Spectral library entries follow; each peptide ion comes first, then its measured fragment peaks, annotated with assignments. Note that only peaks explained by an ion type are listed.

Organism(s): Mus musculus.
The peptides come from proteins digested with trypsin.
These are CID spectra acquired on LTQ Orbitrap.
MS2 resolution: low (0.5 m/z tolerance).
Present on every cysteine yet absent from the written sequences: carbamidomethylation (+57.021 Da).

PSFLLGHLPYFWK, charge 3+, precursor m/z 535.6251
Masse 1272.77 Int. 2.8 b(11)
Masse 865.69 Int. 3.5 b(8)
Masse 853.59 Int. 13.5 y(6)
Masse 754.69 Int. 78.4 y(12)++
Masse 753.52 Int. 17.3 b(7) 13C
Masse 752.56 Int. 33.5 b(7)
Masse 741.52 Int. 54.7 y(5) 13C
Masse 740.51 Int. 88.1 y(5)
Masse 711.17 Int. 100.0 y(11)++
Masse 643.30 Int. 8.1 y(4)
Masse 637.33 Int. 13.4 b(11)++ or y(10)++
Masse 615.52 Int. 3.8 b(6)
Masse 597.47 Int. 15.1 b(6)-H2O
Masse 580.98 Int. 19.8 y(9)++
Masse 445.31 Int. 6.3 b(4)
Masse 433.55 Int. 47.2 b(8)++
Masse 427.44 Int. 9.8 y(6)++
Masse 376.94 Int. 76.8 b(7)++
Masse 370.96 Int. 14.9 y(5)++
Masse 333.33 Int. 3.8 y(2)
Masse 314.25 Int. 3.2 b(3)-H2O
Reliability: confident